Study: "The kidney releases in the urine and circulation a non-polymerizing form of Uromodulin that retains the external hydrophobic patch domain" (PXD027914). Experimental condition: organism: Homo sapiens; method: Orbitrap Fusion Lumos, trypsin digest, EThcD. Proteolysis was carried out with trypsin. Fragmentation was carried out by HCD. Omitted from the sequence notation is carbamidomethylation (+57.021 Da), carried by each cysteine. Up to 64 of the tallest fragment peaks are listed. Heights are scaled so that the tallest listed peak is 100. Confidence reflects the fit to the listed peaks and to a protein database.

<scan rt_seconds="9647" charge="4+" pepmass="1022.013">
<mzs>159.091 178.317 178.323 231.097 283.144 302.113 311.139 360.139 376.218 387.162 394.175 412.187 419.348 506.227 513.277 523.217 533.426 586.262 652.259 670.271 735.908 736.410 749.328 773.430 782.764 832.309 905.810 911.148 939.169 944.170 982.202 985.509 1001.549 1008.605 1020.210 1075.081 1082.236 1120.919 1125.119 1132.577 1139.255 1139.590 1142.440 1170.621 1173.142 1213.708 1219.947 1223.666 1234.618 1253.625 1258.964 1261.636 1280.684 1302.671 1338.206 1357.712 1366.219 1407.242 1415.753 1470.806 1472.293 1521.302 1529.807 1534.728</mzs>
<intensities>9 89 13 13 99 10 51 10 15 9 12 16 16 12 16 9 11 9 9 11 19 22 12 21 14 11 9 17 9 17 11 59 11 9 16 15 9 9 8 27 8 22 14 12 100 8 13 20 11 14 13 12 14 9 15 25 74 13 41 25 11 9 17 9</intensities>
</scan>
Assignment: FYTEEGNWDIVGNNTPVFFIRDPLKFPDFIHTQK
Conf.: very strong
Next best: none found
Elemental formula: C193H274N46O53; Theoretical neutral mass: 4084.0159 Da; Cleavages seen: 19 of 33; Measured neutral mass: 4084.023 Da; Stretches of unproven order: F1-Y2, G6-N7, G12-N13, P16-V17, F19-D22, P23-K25, P27-D28, F29-I30, T32-K34
Fragment annotation: imm. W 159.09; internal TE 231.10; a_2 283.14; internal WD 302.11; b_2 311.14; internal TEE 360.14; y_3 376.22; internal GNNT 387.16; b_3-H2O 394.18; b_3 412.19; y_4 513.28; b_4-H2O 523.22; b_5-H2O 652.26; b_5 670.27; y_12 2+ 735.91; y_12 2+ M+1 736.41; y_6 773.43; y_23 3+ 911.15; y_24 3+ 944.17; y_8 985.51; y_16 2+ 1001.55; y_26 3+ 1020.21; y_17 2+ 1075.08; y_27 3+ 1082.24; y_9 1132.58; y_29 3+ 1139.26; y_29 3+ M+1 1139.59; b_9 1142.44; y_19 2+ 1173.14; y_20 2+ 1223.67; y_32 3+ 1258.96; y_21 2+ 1280.68; y_23-NH3 2+ 1357.71; y_23 2+ 1366.22; y_24-NH3 2+ 1407.24; y_24 2+ 1415.75; y_12 1470.81; y_25 2+ 1472.29; y_26-NH3 2+ 1521.30; y_26 2+ 1529.81